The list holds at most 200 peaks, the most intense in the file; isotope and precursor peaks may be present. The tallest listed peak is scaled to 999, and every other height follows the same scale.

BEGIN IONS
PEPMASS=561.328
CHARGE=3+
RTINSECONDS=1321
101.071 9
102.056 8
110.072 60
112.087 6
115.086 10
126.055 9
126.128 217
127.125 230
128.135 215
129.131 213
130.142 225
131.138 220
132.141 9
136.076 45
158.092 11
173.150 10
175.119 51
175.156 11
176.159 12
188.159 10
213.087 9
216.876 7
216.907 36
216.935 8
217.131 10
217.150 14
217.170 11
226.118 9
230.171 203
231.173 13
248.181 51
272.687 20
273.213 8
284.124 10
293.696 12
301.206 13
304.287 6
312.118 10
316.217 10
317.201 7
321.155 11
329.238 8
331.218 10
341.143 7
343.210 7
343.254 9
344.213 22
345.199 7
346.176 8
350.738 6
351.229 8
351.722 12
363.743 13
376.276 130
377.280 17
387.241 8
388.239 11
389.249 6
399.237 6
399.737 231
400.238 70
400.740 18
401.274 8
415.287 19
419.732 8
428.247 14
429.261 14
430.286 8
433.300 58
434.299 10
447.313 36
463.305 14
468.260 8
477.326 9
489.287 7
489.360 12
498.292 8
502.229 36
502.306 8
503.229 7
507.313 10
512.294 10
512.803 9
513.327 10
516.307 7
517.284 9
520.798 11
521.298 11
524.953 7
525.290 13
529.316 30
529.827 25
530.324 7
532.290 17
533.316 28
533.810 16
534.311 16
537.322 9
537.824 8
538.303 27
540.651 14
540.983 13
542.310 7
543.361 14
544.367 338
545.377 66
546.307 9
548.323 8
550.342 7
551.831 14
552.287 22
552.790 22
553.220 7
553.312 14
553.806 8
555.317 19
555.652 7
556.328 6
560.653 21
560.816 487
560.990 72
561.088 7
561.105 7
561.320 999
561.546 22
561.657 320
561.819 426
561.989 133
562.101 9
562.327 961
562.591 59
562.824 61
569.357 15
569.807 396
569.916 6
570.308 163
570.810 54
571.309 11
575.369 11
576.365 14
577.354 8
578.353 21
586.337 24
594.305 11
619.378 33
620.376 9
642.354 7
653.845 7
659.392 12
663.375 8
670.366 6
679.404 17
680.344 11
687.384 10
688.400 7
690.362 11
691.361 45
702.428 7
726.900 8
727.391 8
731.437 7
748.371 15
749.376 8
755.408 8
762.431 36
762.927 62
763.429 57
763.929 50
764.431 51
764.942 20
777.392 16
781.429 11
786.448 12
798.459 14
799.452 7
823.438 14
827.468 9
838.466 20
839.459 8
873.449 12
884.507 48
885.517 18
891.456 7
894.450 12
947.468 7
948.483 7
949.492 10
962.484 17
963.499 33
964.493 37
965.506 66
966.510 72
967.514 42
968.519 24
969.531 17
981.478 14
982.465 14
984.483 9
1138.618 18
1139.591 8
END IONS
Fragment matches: 376.28 -> y(1) +K[TMT6plex]; 447.31 -> y(2) +A; 544.37 -> y(3) +P; 272.69 -> y(3)^2+; 659.39 -> y(4) +D; 884.51 -> y(7) +GPA; 670.37 -> y(11)^2+; 343.25 -> b(1) +[TMT6plex]-L; 430.29 -> b(2) +S; 293.70 -> b(3)^2+ +R; 798.46 -> b(5) +PD; 399.74 -> b(5)^2+; 428.25 -> b(6)^2+ +G; 512.29 -> b(8)^2+ +PA; 1138.62 -> b(9) +D; 569.81 -> b(9)^2+; 653.85 -> b(11)^2+ +PA; 569.36 -> b(3)-17; 838.47 -> b(6)-17; 419.73 -> b(6)-17^2+; 468.26 -> b(7)-17^2+; 555.32 -> precursor-18^3+; 213.09 -> internal PD; 226.12 -> internal GPA; 284.12 -> internal PAD; 341.14 -> internal DGPA; 112.09 -> imm(R-17); 230.17 -> cleaved tag; 126.13 -> reporter; 127.13 -> reporter; 128.14 -> reporter; 129.13 -> reporter; 130.14 -> reporter; 131.14 -> reporter; 132.14 -> reporter iso1; 231.17 -> cleaved tag iso1; 377.28 -> y(1) iso1; 400.24 -> b(5)^2+ iso1; 400.74 -> b(5)^2+ iso2; 555.65 -> precursor-18^3+ iso1; 570.31 -> b(9)^2+ iso1; 570.81 -> b(9)^2+ iso2; 571.31 -> b(9)^2+ iso3; 885.52 -> y(7) iso1
Hits:
* [TMT6plex]-LSRPDGPADPAK[TMT6plex], almost certain
Mods: a TMT 6/10/11-plex tag on the N-terminus and a TMT 6/10/11-plex tag on K12; Monoisotopic mass: 1680.9565 Da; Protein match: Retinoic acid induced 1 (Rai1, A0A0G2K4G0); Protein positions: 1734-1745; Protein's organism: Rattus norvegicus; Precursor neutral mass: 1680.962 Da; Order not shown by the fragments: P4-D5, P7-A8

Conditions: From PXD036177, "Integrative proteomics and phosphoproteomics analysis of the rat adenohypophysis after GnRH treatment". Sampled organism(s): Rattus norvegicus. Experimental condition: material: adenohypophysis; multiplexed conditions: negative control and GnRH (gonadorelin) treated. Enzyme: trypsin. How were the spectra acquired? On Q Exactive HF, using HCD.